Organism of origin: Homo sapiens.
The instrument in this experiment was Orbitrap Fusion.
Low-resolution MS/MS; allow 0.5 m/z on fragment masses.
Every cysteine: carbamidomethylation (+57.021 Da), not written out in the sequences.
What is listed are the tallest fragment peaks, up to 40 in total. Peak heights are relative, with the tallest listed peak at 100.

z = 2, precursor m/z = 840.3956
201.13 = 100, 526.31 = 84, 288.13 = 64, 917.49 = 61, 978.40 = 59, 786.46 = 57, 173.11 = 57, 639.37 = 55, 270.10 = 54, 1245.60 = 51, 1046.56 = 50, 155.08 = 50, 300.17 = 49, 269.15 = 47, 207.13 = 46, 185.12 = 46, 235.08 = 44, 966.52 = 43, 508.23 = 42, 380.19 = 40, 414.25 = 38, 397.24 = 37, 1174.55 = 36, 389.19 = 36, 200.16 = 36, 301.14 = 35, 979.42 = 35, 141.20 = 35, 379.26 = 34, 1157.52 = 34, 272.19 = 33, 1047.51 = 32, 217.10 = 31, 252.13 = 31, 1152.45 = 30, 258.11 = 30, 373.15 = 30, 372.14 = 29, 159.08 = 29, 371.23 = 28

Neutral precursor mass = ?
The expression (m/z − 1.00728) × 2 evaluates to 1678.777 Da.

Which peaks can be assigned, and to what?
155.08 y1 +K(+8); 269.15 y2 +N; 397.24 y3 +Q; 526.31 y4 +E; 639.37 y5 +I; 786.46 y6 +F; 917.49 y7 +M; 1046.56 y8 +E; 1174.55 y9 +Q; 1245.60 y10 +A; 201.13 b2 +AE; 288.13 b3 +S; 379.26 y3-H2O; 270.10 b3-H2O; 173.11 a2; 1047.51 y8 iso1

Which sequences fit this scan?
AESFAQEMFIEQNK(+8)
Probability: 0.99
Runners-up: none found

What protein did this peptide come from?
Shootin-1 (SHTN1, A0MZ66), residues 231 to 244.

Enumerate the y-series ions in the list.
y1, y2, y3, y4, y5, y6, y7, y8, y9 and y10.

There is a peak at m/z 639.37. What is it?
m/z 639.37: y5, the last 5 residues (IEQNK), charge 1+.

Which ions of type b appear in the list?
b2 and b3.